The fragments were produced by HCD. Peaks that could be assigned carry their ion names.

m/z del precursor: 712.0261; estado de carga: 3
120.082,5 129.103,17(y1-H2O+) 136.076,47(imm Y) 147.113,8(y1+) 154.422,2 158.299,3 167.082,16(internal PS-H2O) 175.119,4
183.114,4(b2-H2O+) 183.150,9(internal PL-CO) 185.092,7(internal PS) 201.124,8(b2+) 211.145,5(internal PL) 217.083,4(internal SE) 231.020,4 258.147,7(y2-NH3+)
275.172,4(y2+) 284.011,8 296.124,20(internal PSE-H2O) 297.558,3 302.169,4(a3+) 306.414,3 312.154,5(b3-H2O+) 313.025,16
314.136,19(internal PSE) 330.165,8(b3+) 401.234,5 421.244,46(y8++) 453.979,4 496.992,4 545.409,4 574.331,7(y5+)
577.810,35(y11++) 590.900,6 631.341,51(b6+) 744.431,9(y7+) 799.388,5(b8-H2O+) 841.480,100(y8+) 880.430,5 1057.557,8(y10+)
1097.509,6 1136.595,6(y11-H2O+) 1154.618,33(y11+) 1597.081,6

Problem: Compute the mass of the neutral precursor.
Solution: It is 2133.056 Da, since (m/z − 1.00728) × 3 gives that value.

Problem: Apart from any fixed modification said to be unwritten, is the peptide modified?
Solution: No modifications to list.

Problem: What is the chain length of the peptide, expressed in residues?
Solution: It contains 20 residues.

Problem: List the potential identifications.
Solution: LSEVTTEGYPSEPLGGLEQK [0.99]

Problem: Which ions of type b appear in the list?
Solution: b2, b3 and b6.